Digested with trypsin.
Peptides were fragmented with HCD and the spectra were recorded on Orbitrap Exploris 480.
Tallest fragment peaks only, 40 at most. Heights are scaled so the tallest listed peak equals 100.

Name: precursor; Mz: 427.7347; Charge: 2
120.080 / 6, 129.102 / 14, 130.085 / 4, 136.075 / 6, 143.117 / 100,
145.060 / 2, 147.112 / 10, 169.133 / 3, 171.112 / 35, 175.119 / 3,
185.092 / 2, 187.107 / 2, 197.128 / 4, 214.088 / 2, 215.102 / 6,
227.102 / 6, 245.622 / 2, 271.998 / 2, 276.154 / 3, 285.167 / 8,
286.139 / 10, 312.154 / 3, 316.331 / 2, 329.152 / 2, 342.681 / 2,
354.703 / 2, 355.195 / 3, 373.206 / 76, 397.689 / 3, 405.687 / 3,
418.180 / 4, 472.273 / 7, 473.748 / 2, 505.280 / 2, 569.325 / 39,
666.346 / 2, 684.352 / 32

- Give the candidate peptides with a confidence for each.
  AVDPVPEK
Confidence in the match: 99%

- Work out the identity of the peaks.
  143.117 (a2+); 373.206 (y3+); 569.325 (y5+); 171.112 (b2+); 684.352 (y6+); 129.102 (y1-H2O+); 286.139 (b3+); 147.112 (y1+); 285.167 (y5++); 472.273 (y4+); 227.102 (internal PE); 215.102 (internal VD); 130.085 (y1-NH3+); 197.128 (internal PV); 355.195 (y3-H2O+); 312.154 (internal VDP); 276.154 (y2+); 169.133 (internal PV-CO); 342.681 (y6++); 666.346 (y6-H2O+); 187.107 (internal VD-CO)